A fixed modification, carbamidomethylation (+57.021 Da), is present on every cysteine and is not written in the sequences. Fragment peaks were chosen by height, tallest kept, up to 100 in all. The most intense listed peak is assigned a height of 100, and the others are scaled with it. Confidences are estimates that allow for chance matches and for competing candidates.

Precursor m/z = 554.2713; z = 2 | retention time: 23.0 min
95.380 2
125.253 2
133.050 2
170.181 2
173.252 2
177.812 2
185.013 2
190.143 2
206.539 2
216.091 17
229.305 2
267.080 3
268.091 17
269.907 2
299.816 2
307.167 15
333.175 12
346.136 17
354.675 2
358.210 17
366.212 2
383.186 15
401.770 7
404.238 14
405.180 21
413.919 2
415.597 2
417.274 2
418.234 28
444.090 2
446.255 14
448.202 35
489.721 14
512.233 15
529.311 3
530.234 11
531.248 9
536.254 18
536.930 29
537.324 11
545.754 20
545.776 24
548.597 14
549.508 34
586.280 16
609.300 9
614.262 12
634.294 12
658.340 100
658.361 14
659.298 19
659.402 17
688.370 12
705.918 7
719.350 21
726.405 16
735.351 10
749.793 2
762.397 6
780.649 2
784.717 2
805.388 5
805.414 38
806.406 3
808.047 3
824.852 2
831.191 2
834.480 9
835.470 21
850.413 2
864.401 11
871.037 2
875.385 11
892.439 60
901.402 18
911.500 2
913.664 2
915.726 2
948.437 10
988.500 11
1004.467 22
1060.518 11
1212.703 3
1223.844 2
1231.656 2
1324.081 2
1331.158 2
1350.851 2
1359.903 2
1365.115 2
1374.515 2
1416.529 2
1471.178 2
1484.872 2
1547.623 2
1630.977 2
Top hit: NTSFPLDADK [0.98]
Modified residues: none; Calculated monoisotopic mass: 1106.5244 Da; Share of listed intensity explained: 29%; From protein: Phospholipid-transporting ATPase IC (ATP8B1, O43520); Residues: 283-292
Peak identities:
333.175,y3
358.210,FPL internal
448.202,y4
512.233,PLDAD internal
545.754,p-NH3 2+
658.340,y6
805.414,y7
892.439,y8

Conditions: Species listed for the study: Homo sapiens and Sus scrofa domesticus. Proteolytic enzyme: trypsin. Acquisition instrument: Bruker Daltonics timsTOF series.